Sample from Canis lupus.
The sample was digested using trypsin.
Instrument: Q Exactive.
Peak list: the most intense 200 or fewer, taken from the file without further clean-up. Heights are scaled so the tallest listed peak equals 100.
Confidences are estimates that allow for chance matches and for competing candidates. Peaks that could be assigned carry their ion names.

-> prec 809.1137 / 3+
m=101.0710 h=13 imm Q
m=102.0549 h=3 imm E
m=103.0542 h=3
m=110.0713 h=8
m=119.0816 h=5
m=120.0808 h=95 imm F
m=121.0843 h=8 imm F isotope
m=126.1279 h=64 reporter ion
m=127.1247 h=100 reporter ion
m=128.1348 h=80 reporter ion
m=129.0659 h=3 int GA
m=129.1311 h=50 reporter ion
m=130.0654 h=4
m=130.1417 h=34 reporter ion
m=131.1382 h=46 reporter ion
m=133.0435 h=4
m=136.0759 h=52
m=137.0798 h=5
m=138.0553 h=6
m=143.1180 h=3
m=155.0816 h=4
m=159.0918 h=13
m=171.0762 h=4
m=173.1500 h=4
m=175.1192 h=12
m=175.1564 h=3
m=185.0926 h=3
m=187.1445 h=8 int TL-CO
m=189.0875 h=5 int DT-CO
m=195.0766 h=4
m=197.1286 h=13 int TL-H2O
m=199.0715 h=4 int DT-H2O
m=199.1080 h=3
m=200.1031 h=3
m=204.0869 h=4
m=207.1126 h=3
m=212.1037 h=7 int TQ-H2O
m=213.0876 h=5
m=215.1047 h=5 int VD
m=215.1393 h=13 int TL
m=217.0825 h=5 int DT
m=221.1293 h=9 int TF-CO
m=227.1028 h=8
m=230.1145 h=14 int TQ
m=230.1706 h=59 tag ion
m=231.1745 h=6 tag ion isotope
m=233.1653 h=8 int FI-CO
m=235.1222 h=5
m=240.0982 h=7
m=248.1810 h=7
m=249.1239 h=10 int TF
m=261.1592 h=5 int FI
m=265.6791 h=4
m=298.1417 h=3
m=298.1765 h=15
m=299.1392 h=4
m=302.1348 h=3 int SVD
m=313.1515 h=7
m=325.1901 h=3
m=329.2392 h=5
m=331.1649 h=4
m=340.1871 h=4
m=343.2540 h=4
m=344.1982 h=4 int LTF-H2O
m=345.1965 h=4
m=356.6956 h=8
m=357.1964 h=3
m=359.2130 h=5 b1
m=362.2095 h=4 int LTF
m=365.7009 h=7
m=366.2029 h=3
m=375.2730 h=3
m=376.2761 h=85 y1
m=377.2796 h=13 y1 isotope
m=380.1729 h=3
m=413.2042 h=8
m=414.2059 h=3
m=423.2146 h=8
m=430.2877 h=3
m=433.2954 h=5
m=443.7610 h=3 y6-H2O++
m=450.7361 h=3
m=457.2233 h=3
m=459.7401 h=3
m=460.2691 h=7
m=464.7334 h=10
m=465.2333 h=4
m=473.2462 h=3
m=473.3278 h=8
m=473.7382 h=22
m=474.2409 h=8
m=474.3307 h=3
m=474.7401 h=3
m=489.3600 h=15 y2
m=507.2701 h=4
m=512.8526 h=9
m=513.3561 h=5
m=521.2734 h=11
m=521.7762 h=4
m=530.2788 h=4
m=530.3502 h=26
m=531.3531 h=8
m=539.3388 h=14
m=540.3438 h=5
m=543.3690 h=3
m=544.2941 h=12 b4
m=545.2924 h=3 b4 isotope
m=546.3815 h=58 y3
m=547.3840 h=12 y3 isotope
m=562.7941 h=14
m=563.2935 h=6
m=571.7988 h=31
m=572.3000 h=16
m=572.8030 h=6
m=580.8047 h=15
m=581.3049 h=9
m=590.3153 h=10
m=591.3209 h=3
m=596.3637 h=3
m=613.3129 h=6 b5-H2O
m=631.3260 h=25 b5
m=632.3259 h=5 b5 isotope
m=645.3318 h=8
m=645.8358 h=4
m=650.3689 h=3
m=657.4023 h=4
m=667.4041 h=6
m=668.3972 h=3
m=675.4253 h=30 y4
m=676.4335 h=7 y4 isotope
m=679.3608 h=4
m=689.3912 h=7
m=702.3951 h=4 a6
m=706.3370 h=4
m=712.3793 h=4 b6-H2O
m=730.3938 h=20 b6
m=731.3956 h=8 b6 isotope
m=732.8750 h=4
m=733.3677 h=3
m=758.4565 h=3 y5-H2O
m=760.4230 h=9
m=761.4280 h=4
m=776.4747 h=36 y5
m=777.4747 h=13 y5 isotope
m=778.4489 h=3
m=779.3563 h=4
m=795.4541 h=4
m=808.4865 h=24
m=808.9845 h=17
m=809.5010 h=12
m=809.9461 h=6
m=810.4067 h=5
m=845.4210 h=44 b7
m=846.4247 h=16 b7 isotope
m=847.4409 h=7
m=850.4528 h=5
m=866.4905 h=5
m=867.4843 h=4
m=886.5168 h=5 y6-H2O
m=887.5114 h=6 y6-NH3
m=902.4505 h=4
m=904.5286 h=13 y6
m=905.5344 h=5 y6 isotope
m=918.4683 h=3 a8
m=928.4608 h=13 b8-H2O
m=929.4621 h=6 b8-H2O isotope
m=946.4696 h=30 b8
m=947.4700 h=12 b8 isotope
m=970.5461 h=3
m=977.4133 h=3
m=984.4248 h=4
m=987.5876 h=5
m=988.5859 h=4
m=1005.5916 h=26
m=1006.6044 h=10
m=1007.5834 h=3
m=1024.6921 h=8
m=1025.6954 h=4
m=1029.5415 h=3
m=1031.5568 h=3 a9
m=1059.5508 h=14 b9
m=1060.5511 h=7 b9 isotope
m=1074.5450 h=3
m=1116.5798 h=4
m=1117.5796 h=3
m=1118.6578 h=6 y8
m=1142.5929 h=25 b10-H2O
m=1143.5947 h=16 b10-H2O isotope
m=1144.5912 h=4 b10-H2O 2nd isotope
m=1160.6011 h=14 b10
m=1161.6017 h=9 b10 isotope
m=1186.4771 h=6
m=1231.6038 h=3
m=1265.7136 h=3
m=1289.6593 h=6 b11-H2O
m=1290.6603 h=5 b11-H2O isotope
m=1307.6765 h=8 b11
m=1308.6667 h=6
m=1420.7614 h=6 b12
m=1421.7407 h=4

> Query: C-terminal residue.
The residue is lysine (K).

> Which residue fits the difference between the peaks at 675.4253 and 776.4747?
The match is threonine (T): gap 101.0494, residue mass 101.0477.

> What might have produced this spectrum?
[TMT6plex]-EGGASVDTLTFITQTEGLK[TMT6plex] (confidence 0.99)

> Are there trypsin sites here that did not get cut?
None.

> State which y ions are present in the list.
y1, y2, y3, y4, y5, y6 and y8.